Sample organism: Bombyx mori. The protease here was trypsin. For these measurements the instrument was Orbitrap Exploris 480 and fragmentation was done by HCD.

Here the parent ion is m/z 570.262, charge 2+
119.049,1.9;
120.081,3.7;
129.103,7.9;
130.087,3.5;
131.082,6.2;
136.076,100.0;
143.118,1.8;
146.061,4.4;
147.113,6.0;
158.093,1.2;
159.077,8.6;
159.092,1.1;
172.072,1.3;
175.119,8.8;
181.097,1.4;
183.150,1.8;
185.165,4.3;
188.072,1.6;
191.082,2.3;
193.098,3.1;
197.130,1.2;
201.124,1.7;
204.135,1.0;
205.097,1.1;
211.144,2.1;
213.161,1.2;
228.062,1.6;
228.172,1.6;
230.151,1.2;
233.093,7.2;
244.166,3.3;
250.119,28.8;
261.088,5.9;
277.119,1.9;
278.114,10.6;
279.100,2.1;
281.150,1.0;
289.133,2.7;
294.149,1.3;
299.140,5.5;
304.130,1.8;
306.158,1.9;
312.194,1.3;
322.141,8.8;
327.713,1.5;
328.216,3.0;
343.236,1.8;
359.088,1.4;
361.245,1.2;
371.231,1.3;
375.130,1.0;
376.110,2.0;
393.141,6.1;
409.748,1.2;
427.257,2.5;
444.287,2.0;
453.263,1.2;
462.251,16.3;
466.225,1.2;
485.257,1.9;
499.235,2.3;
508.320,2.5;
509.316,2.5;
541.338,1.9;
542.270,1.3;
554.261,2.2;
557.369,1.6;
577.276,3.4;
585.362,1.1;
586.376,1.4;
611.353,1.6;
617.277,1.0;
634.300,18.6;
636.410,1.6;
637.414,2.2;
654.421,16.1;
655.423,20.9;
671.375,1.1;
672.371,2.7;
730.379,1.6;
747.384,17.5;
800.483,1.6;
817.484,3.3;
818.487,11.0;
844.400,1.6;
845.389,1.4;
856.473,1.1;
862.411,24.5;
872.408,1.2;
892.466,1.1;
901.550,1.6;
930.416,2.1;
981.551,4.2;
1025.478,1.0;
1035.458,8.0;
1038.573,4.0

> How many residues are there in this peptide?
Peptide length = 10 residues.

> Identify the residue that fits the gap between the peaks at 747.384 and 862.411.
The gap equals 115.027 and corresponds to aspartate (D), which has a residue mass of 115.027.

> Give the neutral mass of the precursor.
From (m/z − 1.00728) × 2 we get 1138.509 Da.

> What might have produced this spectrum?
NYDLGN(deam)GVMR (prob. 99%)

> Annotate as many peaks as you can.
175.119 y1, 306.158 y2, 462.251 y4, 577.276 y5, 634.300 y6, 747.384 y7, 862.411 y8, 1025.478 y9, 278.114 b2, 393.141 b3, 158.093 y1-NH3, 289.133 y2-NH3, 617.277 y6-NH3, 844.400 y8-H2O, 845.389 y8-NH3, 261.088 b2-NH3, 375.130 b3-H2O, 250.119 a2, 279.100 int(YD), 136.076 Imm-Y

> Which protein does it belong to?
Large ribosomal subunit protein eL6 (A0A8R2C754), residues 31 to 40; the same sequence is also encoded elsewhere (other genes: 1).

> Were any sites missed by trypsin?
No site was missed.